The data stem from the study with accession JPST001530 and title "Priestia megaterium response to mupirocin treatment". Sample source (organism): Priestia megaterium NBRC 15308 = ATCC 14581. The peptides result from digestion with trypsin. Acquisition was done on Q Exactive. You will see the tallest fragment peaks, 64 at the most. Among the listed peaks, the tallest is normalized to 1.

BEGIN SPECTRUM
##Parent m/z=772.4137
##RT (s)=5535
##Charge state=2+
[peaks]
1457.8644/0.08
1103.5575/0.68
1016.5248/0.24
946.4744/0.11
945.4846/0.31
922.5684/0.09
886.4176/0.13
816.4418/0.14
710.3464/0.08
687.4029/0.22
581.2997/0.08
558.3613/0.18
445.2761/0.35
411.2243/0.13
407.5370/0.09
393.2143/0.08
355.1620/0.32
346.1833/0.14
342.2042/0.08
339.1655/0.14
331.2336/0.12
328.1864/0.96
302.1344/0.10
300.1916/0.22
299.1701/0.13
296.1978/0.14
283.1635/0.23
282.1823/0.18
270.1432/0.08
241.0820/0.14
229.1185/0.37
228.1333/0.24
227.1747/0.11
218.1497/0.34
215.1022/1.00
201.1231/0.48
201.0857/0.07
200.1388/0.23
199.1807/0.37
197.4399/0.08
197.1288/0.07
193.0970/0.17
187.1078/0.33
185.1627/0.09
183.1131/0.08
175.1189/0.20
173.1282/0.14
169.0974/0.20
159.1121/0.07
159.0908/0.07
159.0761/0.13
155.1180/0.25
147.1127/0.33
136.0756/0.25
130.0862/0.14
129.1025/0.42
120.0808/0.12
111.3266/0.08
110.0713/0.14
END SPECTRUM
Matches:
  VDLLSAEEEINLAK [0.99]
Calculated monoisotopic mass: 1542.8141 Da; Error: -0.8 ppm; Bonds covered: 12 of 13; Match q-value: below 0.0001; Precursor neutral mass: 1542.813 Da; Order not shown by the fragments: V1-D2
Ion assignments:
215.1022	b2
328.1864	b3
1103.5575	y10
201.1231	y2-NH3
129.1025	y1-H2O
229.1185	internal DL
199.1807	internal LL-CO
445.2761	y4
218.1497	y2
187.1078	a2
147.1127	y1
945.4846	y8
228.1333	internal IN
1016.5248	y9
200.1388	y2-H2O
300.1916	a3
687.4029	y6
558.3613	y5
816.4418	y7
130.0862	y1-NH3
159.0761	internal SA
299.1701	internal NLA
331.2336	y3
227.1747	internal LL
342.2042	internal DLL
201.0857	internal AE